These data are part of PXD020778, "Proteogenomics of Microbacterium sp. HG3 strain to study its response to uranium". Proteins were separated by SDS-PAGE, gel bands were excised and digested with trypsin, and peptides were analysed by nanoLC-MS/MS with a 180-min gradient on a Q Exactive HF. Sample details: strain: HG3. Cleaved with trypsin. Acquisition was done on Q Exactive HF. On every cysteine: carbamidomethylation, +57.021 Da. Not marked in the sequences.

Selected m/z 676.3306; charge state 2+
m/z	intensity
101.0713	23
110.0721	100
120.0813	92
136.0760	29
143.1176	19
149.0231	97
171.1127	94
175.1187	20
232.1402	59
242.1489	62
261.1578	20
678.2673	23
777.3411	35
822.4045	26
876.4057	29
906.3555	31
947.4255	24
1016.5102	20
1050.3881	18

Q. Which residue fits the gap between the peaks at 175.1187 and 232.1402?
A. The two peaks differ by 57.0215; this matches glycine (G), residue mass 57.0215.

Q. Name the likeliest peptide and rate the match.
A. VAAYAVVTDDDGR
Confidence in the match: very strong

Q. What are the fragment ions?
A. 136.0760 -> Y immonium, 143.1176 -> a2, 171.1127 -> b2, 175.1187 -> y1, 232.1402 -> y2, 242.1489 -> b3, 678.2673 -> y6, 777.3411 -> y7, 876.4057 -> y8